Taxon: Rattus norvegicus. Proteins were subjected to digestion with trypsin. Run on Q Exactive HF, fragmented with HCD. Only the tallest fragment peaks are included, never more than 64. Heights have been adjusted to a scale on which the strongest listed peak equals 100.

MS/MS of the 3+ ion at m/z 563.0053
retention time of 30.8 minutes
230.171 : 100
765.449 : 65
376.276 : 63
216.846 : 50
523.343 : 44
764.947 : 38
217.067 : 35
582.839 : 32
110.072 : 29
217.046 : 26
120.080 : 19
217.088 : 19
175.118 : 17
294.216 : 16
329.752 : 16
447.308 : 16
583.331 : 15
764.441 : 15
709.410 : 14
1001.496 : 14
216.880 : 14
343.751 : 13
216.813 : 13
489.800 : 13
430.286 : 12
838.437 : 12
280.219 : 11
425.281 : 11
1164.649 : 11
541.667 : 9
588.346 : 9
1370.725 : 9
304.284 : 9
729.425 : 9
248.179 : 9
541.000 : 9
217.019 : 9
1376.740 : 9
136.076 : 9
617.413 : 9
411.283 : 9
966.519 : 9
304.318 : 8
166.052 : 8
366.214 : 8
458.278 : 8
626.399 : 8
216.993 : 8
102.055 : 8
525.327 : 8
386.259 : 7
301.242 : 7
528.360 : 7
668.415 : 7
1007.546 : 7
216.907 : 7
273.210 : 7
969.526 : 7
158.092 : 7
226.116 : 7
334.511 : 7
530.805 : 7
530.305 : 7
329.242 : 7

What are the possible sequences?
[TMT6plex]-K[TMT6plex]VYEADFK[TMT6plex]
Chance of being right: 99%

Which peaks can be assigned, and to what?
imm(E) (102.055); imm(F) (120.080); imm(Y) (136.076); cleaved tag (230.171); b1^2 (294.216); y6^3 (334.511); b2^2 (343.751); y1 (376.276); b3^2 (425.281); b4^2 (489.800); y2 (523.343); b5^2 (525.327); b6^2 (582.839); y4 (709.410); y5 (838.437); y6 (1001.496); b6 (1164.649)